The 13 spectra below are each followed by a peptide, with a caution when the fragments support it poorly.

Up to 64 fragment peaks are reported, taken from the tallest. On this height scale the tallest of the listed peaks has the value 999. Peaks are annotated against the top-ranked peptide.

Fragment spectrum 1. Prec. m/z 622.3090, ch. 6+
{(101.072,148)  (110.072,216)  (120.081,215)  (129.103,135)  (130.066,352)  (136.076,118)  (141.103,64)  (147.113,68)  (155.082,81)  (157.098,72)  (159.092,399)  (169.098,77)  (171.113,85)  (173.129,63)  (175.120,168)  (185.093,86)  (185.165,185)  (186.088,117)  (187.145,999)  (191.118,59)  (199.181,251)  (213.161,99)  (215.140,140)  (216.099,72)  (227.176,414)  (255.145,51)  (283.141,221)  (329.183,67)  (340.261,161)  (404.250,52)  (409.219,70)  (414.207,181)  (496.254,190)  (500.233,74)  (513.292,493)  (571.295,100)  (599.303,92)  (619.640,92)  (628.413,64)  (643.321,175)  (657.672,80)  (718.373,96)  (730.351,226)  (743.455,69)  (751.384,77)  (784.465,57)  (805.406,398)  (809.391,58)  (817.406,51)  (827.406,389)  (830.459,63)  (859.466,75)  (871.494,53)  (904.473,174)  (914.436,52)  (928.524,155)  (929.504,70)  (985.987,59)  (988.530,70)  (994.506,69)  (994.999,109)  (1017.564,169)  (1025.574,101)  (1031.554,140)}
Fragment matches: 110.072 imm H, 120.081 imm F, 136.076 imm Y, 159.092 imm W, 175.120 y1, 187.145 a2, 215.140 b2, 283.141 int PAN, 409.219 y3, 414.207 y7^2, 496.254 y4, 500.233 int PTSVD, 643.321 y5, 730.351 y6, 809.391 y7-H2O, 827.406 y7, 914.436 y8
Peptide: TIPTSVDHTPKPHPASPTHSLPANWGSSPSFSAYR isolated at M+1
How sure: uncertain, 40%
Other possibilities: TIPTSVDHTPKPHPASPTHSLPAN[Deamidated]WGSSPSFSAYR (outside chance, 15%)

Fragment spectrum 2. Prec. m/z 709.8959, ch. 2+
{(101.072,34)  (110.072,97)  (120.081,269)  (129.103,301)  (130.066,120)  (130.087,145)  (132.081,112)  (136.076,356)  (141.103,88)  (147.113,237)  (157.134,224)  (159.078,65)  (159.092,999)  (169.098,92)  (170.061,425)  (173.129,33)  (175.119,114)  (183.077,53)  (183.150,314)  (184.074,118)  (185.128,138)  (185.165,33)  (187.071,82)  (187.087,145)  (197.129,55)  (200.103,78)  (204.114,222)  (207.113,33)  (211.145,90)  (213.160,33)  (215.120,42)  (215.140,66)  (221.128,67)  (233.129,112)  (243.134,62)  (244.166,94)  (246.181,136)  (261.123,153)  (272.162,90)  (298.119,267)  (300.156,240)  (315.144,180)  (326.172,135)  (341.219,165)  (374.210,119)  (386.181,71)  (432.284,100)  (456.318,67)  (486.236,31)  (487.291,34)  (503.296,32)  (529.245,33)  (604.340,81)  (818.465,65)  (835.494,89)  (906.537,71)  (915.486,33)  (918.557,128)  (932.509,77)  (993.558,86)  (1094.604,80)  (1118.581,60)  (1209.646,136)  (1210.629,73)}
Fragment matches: 101.072 imm Q, 129.103 y1-H2O, 130.087 y1-NH3, 136.076 imm Y, 147.113 y1, 159.092 imm W, 246.181 y2, 298.119 b2-NH3, 315.144 b2, 386.181 b3, 432.284 y4, 487.291 int PYLL, 918.557 y8
Peptide: WQANPYLLSVVK isolated at M+1
How sure: probable, 95%
Calculated monoisotopic mass: 1416.7765 Da

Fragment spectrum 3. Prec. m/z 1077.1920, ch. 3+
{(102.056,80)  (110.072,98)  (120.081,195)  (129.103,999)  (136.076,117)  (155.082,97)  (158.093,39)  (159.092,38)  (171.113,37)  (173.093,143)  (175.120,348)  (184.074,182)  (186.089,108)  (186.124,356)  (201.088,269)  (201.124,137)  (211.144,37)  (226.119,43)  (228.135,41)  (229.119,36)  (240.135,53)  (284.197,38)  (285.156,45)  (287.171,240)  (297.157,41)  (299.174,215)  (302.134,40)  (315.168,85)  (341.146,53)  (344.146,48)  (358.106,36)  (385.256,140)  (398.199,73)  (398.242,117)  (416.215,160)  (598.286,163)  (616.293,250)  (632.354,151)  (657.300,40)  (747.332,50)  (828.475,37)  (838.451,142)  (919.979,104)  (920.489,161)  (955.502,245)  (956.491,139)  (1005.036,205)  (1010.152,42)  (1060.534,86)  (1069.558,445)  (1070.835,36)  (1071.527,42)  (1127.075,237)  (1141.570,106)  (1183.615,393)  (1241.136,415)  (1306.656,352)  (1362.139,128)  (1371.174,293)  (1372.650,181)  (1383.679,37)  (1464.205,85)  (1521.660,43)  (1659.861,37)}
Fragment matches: 102.056 imm E, 120.081 imm F, 136.076 imm Y, 158.093 y1-NH3, 171.113 int VA, 173.093 a2, 175.120 y1, 186.089 int AN, 186.124 int GK, 201.088 b2, 201.124 int TV, 211.144 int PI, 229.119 int DL, 285.156 int VAN, 287.171 int TGK, 297.157 int GKE-H2O, 302.134 b3, 315.168 int GKE, 341.146 b4-H2O, 344.146 int DLD, 385.256 y3, 416.215 int ETGK, 598.286 b6-H2O, 616.293 b6, 747.332 b7, 838.451 y15^2, 919.979 y16^2, 920.489 y16^2 isotope, 955.502 y17^2, 956.491 y8-NH3, 1005.036 y18^2, 1060.534 y19-H2O^2, 1069.558 y19^2, 1070.835 parent-NH3^3, 1127.075 y20^2, 1141.570 y10-NH3, 1183.615 y21^2, 1241.136 y22^2, 1306.656 y23^2, 1362.139 y24-H2O^2, 1371.174 y24^2
Peptide: AETGKEMDLDEVAYGFLTVANEAMTRPIR isolated at M+2
How sure: secure, 99%
Calculated monoisotopic mass: 3226.5638 Da

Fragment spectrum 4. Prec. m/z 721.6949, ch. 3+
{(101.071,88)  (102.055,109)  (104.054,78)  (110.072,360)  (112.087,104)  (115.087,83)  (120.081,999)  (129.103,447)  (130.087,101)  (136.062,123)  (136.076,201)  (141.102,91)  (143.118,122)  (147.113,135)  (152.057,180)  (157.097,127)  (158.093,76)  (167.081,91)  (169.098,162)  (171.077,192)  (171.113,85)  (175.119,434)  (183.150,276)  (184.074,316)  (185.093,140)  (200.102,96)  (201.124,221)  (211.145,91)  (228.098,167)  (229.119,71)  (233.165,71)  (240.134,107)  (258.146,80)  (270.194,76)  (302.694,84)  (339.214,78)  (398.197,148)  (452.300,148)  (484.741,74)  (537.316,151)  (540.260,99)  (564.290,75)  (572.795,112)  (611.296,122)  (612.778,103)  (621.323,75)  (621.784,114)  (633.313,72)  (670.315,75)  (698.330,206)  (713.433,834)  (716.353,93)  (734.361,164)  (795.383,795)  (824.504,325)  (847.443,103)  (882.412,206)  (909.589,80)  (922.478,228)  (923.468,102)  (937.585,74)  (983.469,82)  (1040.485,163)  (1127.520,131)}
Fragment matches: 104.054 imm M, 112.087 imm R-NH3, 120.081 imm F, 143.118 int LG-CO, 157.097 int SP-CO, 158.093 y1-NH3, 167.081 int SP-H2O, 171.113 int LG, 175.119 y1, 185.093 int SP, 201.124 int LS, 240.134 int GLS-H2O, 258.146 int GLS, 270.194 b2, 339.214 b3-H3PO4, 398.197 y7^2, 452.300 b4-H3PO4, 540.260 y4, 611.296 y5, 633.313 b5-H2O, 698.330 y6, 734.361 b6-H2O, 795.383 y7, 824.504 b8-H3PO4, 847.443 b7-H2O, 882.412 y8, 922.478 b8, 937.585 b9-H3PO4, 983.469 y9, 1040.485 y10, 1127.520 y11
Peptide: RLS[Phospho]ITTLGLSGTSPSASFMR isolated at M+1
How sure: secure, 98%
Calculated monoisotopic mass: 2161.0603 Da

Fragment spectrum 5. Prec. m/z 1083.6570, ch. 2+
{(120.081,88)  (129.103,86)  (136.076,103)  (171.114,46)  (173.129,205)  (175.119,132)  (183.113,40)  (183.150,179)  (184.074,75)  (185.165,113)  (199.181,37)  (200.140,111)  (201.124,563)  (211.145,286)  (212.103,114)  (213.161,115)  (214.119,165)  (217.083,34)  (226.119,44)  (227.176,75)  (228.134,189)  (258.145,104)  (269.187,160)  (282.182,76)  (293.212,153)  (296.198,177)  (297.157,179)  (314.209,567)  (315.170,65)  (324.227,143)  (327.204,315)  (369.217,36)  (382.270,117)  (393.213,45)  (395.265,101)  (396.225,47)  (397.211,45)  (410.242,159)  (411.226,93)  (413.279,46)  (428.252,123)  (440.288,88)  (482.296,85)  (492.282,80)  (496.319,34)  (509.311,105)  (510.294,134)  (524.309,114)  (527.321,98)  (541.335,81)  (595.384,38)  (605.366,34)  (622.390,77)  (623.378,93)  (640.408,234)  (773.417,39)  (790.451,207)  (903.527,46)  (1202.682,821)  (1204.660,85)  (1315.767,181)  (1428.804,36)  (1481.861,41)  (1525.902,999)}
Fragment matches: 136.076 imm Y, 173.129 a2, 175.119 y1, 183.113 b2-H2O, 183.150 int LP-CO, 185.165 int LV-CO, 199.181 int LL-CO, 200.140 int NL-CO, 201.124 b2, 211.145 int LP, 213.161 int LV, 214.119 int VN, 227.176 int LL, 228.134 int NL, 296.198 b3-H2O, 314.209 b3, 324.227 int LPI, 327.204 int LVN, 395.265 b4-H2O, 413.279 b4, 440.288 int LLVN, 509.311 b5-H2O, 510.294 b5-NH3, 527.321 b5, 622.390 b6-H2O, 623.378 b6-NH3, 640.408 b6, 773.417 y6-NH3, 790.451 y6, 903.527 y7, 1202.682 y10, 1315.767 y11, 1525.902 y13
Peptide: SLLVNLPILPTTLPYLLER isolated at M+1
How sure: secure, 99%
Calculated monoisotopic mass: 2164.2871 Da

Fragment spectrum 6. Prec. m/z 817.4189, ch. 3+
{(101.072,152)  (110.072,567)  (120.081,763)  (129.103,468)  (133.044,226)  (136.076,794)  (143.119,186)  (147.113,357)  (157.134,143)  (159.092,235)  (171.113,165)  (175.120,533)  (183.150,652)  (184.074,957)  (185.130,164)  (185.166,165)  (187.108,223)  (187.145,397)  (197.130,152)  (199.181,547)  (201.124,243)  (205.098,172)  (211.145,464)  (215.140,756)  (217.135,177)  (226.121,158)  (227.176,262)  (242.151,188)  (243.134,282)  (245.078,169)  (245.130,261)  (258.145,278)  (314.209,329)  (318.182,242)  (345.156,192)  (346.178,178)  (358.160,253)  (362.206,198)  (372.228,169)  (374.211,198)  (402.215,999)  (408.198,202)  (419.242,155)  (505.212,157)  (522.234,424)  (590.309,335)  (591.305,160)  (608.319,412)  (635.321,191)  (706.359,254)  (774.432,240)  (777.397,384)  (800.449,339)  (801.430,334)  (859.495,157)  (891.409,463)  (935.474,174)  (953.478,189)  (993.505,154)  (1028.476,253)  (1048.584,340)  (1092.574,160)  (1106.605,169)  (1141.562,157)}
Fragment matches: 101.072 imm Q, 110.072 imm H, 120.081 imm F, 129.103 y1-H2O, 133.044 imm C(cam), 136.076 imm Y, 147.113 y1, 346.178 int PFT, 362.206 y3, 374.211 int PIY, 408.198 b4, 505.212 y4-NH3, 522.234 y4, 590.309 b6-H2O, 608.319 b6, 635.321 y5, 706.359 y6, 777.397 y7, 935.474 b9-H2O, 953.478 b9
Peptide: AQHASLPFTPIYAC[Carbamidomethyl]LAAIC[Carbamidomethyl]NTK isolated at M+3
How sure: probable, 90%
Calculated monoisotopic mass: 2446.2137 Da

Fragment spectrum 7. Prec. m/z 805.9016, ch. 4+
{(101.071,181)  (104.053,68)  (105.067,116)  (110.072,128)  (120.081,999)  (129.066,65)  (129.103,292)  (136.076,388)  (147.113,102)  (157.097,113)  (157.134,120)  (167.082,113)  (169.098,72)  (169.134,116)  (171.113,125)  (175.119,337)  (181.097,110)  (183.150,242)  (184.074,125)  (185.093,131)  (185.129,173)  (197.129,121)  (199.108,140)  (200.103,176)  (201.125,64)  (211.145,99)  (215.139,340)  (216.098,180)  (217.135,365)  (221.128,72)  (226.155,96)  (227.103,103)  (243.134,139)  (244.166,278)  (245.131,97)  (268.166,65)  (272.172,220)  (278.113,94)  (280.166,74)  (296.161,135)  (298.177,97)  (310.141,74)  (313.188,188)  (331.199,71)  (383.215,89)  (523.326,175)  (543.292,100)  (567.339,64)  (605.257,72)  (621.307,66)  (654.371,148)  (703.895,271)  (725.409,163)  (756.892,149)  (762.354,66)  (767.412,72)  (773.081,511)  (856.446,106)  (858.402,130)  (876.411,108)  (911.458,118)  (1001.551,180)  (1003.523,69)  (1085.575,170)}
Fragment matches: 120.081 imm F, 129.103 y1-H2O, 136.076 imm Y, 147.113 y1, 157.097 y3-H3PO4^2, 157.134 a2, 185.129 b2, 226.155 y2-H2O, 244.166 y2, 268.166 int GPL, 313.188 y3-H3PO4, 523.326 y5-H3PO4, 605.257 int PETYN, 621.307 y5, 858.402 b8-H2O, 876.411 b8, 1001.551 y18-H3PO4^2
Peptide: LASPETYNPFPTFSYTGPLRPVYPLS[Phospho]PK isolated at M+1
How sure: probable, 85%
Calculated monoisotopic mass: 3218.5730 Da

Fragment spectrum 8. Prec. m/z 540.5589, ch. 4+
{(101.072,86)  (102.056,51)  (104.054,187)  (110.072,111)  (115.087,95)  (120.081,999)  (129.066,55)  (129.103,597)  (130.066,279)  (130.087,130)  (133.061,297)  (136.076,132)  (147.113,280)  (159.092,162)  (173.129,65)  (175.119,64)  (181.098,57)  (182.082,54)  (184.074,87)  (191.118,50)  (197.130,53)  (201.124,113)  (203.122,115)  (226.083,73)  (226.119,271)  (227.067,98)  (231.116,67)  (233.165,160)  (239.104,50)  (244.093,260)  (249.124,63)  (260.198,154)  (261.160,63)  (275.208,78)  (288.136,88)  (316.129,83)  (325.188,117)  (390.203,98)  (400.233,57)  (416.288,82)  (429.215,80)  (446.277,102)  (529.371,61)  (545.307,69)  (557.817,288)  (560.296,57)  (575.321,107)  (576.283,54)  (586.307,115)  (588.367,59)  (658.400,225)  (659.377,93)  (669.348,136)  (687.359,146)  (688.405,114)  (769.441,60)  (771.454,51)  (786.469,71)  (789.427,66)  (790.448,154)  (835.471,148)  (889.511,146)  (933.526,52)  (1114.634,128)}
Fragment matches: 101.072 imm Q, 102.056 imm E, 104.054 imm M, 120.081 imm F, 129.103 y1-H2O, 130.087 y1-NH3, 147.113 y1, 159.092 imm W, 191.118 a2, 275.208 y2, 288.136 int MVG, 325.188 int VPQ, 545.307 b5, 557.817 y9^2, 658.400 b6, 789.427 b7, 790.448 y6, 889.511 y7, 1114.634 y9
Peptide: AFKPTIMVGVPQVWETVKK isolated at M+1
How sure: probable, 90%
Calculated monoisotopic mass: 2157.2020 Da

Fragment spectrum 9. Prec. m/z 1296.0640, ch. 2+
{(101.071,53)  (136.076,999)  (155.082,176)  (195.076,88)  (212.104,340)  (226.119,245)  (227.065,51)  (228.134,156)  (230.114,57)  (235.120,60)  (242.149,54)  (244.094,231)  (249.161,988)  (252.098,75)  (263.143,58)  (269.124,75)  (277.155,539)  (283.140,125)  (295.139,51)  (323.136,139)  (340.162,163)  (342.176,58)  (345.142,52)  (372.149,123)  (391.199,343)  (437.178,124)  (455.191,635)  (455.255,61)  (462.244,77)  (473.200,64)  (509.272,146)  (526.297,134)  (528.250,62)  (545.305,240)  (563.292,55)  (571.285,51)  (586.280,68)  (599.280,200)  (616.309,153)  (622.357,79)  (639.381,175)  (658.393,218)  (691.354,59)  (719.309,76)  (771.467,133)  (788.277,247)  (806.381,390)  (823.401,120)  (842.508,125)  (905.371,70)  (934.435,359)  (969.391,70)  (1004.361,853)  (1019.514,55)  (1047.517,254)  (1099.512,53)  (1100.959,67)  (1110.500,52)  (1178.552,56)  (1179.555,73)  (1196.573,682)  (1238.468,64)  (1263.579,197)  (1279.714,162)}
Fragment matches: 101.071 imm Q, 136.076 imm Y, 226.119 int PGA, 228.134 int GGL, 249.161 a2, 263.143 y2, 269.124 int NPG, 277.155 b2, 283.140 int PGAG, 340.162 int NPGA, 345.142 int TQD, 372.149 int QDQ, 391.199 b3, 455.191 int PGAGGD, 462.244 int PHGGL, 473.200 int TQDQ, 528.250 b5-NH3, 563.292 int PHGGLT, 599.280 b6-NH3, 616.309 b6, 1099.512 y10, 1179.555 y11-NH3, 1196.573 y11
Peptide: YLNPGAGGDSMDTDPHGGLTQDQIM isolated at M+1
How sure: probable, 85%
Calculated monoisotopic mass: 2589.1112 Da

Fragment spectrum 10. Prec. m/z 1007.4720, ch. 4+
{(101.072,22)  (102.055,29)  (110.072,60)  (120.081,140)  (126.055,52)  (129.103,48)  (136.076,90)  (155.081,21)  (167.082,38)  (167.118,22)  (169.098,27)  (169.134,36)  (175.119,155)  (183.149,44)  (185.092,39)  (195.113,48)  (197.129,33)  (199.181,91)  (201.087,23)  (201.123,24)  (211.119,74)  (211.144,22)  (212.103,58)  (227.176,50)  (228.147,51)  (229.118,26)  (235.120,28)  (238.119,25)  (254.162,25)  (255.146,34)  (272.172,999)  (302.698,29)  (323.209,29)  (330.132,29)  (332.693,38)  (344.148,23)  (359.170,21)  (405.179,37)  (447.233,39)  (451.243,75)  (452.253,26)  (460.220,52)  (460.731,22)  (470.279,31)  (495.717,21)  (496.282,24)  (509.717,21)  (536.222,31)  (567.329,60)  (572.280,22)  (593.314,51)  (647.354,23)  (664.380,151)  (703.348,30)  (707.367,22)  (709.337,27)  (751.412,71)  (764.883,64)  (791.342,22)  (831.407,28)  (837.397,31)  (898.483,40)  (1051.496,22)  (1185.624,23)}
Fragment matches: 102.055 imm E, 120.081 imm F, 136.076 imm Y, 167.082 b2-H2O, 175.119 y1, 185.092 b2, 332.693 y6^2, 452.253 int PSAPV, 470.279 y4, 567.329 y5, 572.280 y10^2, 647.354 y6-NH3, 664.380 y6, 751.412 y7, 898.483 y8
Peptide: SPSVNNLETFGATIPSY[Phospho]GM[Oxidation]PSAPVTNGPNMFSPPPPTR isolated at M+1
How sure: outside chance, 15%
Other possibilities: S[Phospho]PSVNNLETFGATIPSYGM[Oxidation]PSAPVTNGPNMFSPPPPTR isolated at M+1 (outside chance, 5%); SPS[Phospho]VNNLETFGATIPSYGM[Oxidation]PSAPVTNGPNMFSPPPPTR isolated at M+1 (outside chance, 5%); SPSVNNLETFGAT[Phospho]IPSYGM[Oxidation]PSAPVTNGPNMFSPPPPTR isolated at M+1 (outside chance, 5%)

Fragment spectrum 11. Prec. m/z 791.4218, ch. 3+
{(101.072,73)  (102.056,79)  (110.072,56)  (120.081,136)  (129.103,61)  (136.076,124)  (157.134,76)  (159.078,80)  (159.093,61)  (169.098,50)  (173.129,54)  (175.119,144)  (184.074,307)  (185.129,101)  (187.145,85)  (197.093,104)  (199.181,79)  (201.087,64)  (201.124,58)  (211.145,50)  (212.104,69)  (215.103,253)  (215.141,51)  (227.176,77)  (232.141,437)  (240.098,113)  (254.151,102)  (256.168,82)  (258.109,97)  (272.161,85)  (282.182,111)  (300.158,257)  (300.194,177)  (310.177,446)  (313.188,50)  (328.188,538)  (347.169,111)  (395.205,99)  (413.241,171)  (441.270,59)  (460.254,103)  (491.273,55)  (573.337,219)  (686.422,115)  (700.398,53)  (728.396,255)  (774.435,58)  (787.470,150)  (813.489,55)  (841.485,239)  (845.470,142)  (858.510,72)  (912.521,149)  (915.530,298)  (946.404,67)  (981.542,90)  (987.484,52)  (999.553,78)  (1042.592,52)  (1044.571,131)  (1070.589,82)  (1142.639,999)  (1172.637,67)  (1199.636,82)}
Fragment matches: 101.072 imm Q, 102.056 a1, 175.119 y1, 232.141 y2, 240.098 int EGA-H2O, 254.151 int IAS-H2O, 258.109 int EGA, 272.161 int IAS, 347.169 y3, 460.254 y4, 491.273 b9-H2O^2, 573.337 y5, 686.422 y6, 700.398 a6, 728.396 b6, 787.470 y7, 813.489 a7, 841.485 b7, 858.510 y8, 912.521 b8, 915.530 y9, 981.542 b9-H2O, 999.553 b9, 1042.592 a10, 1044.571 y10, 1070.589 b10, 1172.637 y11, 1199.636 b11
Peptide: ERIESLIASAEQEGATILLDGR isolated at M+1
How sure: secure, 99%
Calculated monoisotopic mass: 2370.2391 Da

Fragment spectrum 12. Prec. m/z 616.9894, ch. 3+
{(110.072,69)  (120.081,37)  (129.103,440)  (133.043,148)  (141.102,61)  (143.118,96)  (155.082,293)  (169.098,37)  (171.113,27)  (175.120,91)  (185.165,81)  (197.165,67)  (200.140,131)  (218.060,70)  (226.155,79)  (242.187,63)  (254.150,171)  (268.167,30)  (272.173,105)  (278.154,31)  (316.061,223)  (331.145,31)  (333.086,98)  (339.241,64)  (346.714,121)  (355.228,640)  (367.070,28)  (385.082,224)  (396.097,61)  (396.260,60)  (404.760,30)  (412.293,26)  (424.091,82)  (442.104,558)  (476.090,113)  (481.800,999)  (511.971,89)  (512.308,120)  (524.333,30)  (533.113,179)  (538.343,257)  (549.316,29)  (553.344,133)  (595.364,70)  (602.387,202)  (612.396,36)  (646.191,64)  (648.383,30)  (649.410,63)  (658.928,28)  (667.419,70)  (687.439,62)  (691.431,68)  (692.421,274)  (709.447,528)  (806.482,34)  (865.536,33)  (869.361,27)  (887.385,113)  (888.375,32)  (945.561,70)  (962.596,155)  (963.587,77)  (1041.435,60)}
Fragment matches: 133.043 imm C(cam), 141.102 int PA-CO, 143.118 int GI-CO, 155.082 int PG, 169.098 int PA, 171.113 int GI, 175.120 y1, 218.060 int C[Carbamidomethyl]G, 242.187 int IK, 254.150 int PGV, 268.167 int LPG, 272.173 y2, 316.061 b3, 331.145 int C[Carbamidomethyl]GI, 333.086 int GDC[Carbamidomethyl], 339.241 int KLP, 346.714 y6-NH3^2, 355.228 y6^2, 396.260 int KLPG, 404.760 y7^2, 412.293 int GIKL, 476.090 b4, 481.800 y9^2, 511.971 y14^3, 512.308 y14^3 isotope, 524.333 y4-NH3, 533.113 b5, 538.343 y10^2, 595.364 y5-NH3, 602.387 y11^2, 612.396 y5, 646.191 b6, 658.928 y12^2, 687.439 y13^2, 692.421 y6-NH3, 709.447 y6, 865.536 y8, 869.361 b8-H2O, 887.385 b8, 945.561 y9-NH3, 962.596 y9, 1041.435 b10
Peptide: C[Pyro-carbamidomethyl]GDC[Carbamidomethyl]GIKLPGVPALRPR
How sure: favoured, 70%

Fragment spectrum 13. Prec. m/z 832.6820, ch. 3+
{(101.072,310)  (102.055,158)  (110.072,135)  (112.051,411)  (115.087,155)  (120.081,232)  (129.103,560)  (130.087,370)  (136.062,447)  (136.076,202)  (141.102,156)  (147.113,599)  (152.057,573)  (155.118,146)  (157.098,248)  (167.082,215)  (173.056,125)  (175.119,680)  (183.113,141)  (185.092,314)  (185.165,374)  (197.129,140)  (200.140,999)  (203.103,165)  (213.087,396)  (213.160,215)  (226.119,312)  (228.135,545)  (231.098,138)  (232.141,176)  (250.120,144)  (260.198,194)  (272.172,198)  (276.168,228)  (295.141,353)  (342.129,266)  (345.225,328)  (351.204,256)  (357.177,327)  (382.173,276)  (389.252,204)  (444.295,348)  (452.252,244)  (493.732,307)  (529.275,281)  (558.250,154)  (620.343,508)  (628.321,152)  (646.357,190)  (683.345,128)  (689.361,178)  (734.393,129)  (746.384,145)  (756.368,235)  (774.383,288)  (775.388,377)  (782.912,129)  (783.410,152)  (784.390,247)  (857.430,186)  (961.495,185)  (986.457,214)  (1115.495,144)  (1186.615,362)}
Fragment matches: 102.055 imm E, 120.081 imm F, 129.103 y1-H2O, 130.087 y1-NH3, 147.113 y1, 342.129 int PDE, 351.204 y3, 452.252 y4, 493.732 b9^2, 529.275 b4, 558.250 b10^2, 620.343 y6, 689.361 y7-H3PO4, 746.384 a7, 756.368 b7-H2O, 774.383 b7, 775.388 b7 isotope, 986.457 b9, 1115.495 b10
Peptide: RKEDGTSPDELDS[Phospho]PTS[Phospho]PATGFK isolated at M+1
How sure: favoured, 70%
Other possibilities: RKEDGTSPDELDSPT[Phospho]S[Phospho]PATGFK isolated at M+1 (outside chance, 10%); RKEDGTSPDELDS[Phospho]PT[Phospho]SPATGFK isolated at M+1 (outside chance, 5%)

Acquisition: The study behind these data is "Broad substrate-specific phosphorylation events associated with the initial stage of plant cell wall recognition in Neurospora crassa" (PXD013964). The sample material stems from Neurospora crassa. The enzyme used for digestion was trypsin. Recorded on Q Exactive.